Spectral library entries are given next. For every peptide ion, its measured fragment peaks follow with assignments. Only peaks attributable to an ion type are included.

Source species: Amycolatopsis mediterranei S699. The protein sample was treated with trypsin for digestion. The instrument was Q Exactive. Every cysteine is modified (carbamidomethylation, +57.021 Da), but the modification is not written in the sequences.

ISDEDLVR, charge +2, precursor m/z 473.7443
72.0813 Th / 12 "Imm-V"
86.0969 Th / 100 "Imm-L/I"
102.0551 Th / 3 "Imm-E"
173.1284 Th / 11 "a2"
175.1188 Th / 14 "y1"
201.1227 Th / 7 "b2"
229.1174 Th / 2 "int DL"
387.2706 Th / 6 "y3"
502.2984 Th / 6 "y4"
613.3317 Th / 1 "y5-H2O"
631.3408 Th / 8 "y5"
746.3677 Th / 17 "y6"
815.3866 Th / 3 "y7-H2O"
833.3983 Th / 32 "y7"
Confidence: 99%

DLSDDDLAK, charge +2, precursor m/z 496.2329
84.0812 Th / 7 "Imm-K-NH3"
86.0968 Th / 30 "Imm-L/I"
88.0398 Th / 4 "a1"
129.1020 Th / 10 "y1-H2O"
130.0860 Th / 5 "y1-NH3"
147.1124 Th / 10 "y1"
200.1395 Th / 2 "y2-H2O"
201.1229 Th / 100 "a2"
203.0652 Th / 2 "int SD"
218.1495 Th / 10 "y2"
229.1178 Th / 12 "b2"
316.1490 Th / 2 "b3"
318.0919 Th / 2 "int SDD"
331.2332 Th / 7 "y3"
344.1434 Th / 2 "int DDL"
346.0858 Th / 2 "int DDD"
433.1185 Th / 9 "int SDDD"
446.2619 Th / 5 "y4"
518.2070 Th / 4 "a5"
528.1914 Th / 2 "b5-H2O"
546.2027 Th / 5 "b5"
561.2865 Th / 7 "y5"
676.3125 Th / 7 "y6"
745.3387 Th / 1 "y7-H2O"
763.3453 Th / 46 "y7"
Confidence: 99%